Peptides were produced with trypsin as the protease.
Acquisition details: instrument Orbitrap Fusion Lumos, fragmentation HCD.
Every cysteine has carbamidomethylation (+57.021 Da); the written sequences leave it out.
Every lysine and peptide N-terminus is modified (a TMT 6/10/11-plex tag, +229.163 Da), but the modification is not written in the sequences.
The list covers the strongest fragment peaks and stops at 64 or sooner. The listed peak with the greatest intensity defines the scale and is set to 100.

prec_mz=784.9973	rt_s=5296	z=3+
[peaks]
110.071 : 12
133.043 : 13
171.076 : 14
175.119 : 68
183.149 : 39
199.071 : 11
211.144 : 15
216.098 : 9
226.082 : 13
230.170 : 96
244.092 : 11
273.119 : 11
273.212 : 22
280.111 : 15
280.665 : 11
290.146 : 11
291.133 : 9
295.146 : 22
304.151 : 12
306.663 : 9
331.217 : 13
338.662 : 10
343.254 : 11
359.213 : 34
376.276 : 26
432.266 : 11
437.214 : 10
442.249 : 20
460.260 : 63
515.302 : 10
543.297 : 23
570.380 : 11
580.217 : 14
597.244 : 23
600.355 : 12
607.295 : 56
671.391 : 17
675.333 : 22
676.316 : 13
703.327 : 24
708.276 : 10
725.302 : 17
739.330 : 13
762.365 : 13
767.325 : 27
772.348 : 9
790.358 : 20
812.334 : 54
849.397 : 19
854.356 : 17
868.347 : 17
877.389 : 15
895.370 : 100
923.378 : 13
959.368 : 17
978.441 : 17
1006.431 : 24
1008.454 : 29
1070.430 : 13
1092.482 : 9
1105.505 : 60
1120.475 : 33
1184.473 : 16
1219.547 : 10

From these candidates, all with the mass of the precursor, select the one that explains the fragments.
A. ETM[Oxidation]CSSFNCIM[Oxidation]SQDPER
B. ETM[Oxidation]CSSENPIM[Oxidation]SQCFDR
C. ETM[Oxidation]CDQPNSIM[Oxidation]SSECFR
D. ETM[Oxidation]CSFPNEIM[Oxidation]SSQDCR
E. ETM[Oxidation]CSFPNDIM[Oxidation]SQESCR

Answer: B, ETM[Oxidation]CSSENPIM[Oxidation]SQCFDR. Matched b and y ions: 6 for A, 14 for B, 5 for C, 6 for D and 6 for E.

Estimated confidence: near certain
Annotation:
| m/z | ion |
|---|---|
| 133.04 | imm C(cam) |
| 175.12 | y1 |
| 230.17 | whole tag |
| 273.12 | y2-17 |
| 290.15 | y2 |
| 331.22 | a1 |
| 359.21 | b1 |
| 432.27 | a2 |
| 437.21 | y3 |
| 442.25 | b2-18 |
| 460.26 | b2 |
| 543.30 | b3-64 |
| 580.22 | y4-17 |
| 597.24 | y4 |
| 607.30 | b3 |
| 703.33 | b4-64 |
| 708.28 | y5-17 |
| 725.30 | y5 |
| 739.33 | a4 |
| 767.33 | b4 |
| 790.36 | b5-64 |
| 812.33 | y6 |
| 854.36 | b5 |
| 877.39 | b6-64 |
| 895.37 | y7-64 |
| 923.38 | b6-18 |
| 959.37 | y7 |
| 1006.43 | b7-64 |
| 1008.45 | y8-64 |
| 1070.43 | b7 |
| 1105.51 | y9-64 |
| 1120.48 | b8-64 |
| 1184.47 | b8 |
| 1219.55 | y10-64 |